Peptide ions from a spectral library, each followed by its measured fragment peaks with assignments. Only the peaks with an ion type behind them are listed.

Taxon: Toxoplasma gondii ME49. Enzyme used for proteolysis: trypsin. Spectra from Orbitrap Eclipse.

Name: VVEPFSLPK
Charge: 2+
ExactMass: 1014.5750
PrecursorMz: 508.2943
mass_to_charge: [86.10,120.08,129.10,171.15,199.14,201.12,226.16,229.12,244.17,314.15,332.16,344.71,357.25,444.28,445.25,591.35,688.40,799.44,817.44,916.51]
ab: [19,16,8,100,53,7,8,7,44,10,10,11,8,15,9,9,81,26,48,12]
annotation: ["immonium L/I","immonium F","y_1-H2O","a_2","b_2","internal SL","y_2-H2O","internal VE","y_2","internal PFS-H2O","internal PFS","y_6++","y_3","y_4","internal PFSL","y_5","y_6","y_7-H2O","y_7","y_8"]
Assignment confidence: secure

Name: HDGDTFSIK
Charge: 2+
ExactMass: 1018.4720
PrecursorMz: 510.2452
mass_to_charge: [84.08,86.10,110.07,120.08,129.10,130.09,147.11,253.09,260.20,347.23,526.19,673.26,742.28,760.29,767.40,882.42]
ab: [42,79,100,17,66,46,51,26,17,15,13,17,31,32,23,41]
annotation: ["immonium K-NH3","immonium L/I","immonium H","immonium F","y_1-H2O","y_1-NH3","y_1","b_2","y_2","y_3","b_5","b_6","b_7-H2O","b_7","y_7","y_8"]
Assignment confidence: secure

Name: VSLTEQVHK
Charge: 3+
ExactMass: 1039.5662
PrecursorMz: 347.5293
mass_to_charge: [84.04,84.08,86.10,101.07,102.05,110.07,129.10,130.09,147.11,159.11,187.11,266.16,284.17,359.16,383.24,511.30,640.34,741.39]
ab: [17,27,100,16,9,79,28,22,29,13,8,36,54,20,12,8,13,35]
annotation: ["immonium E-H2O","immonium K-NH3","immonium L/I","immonium Q","immonium E","immonium H","y_1-H2O","y_1-NH3","y_1","a_2","b_2","y_2-H2O","y_2","internal TEQ","y_3","y_4","y_5","y_6"]
Assignment confidence: secure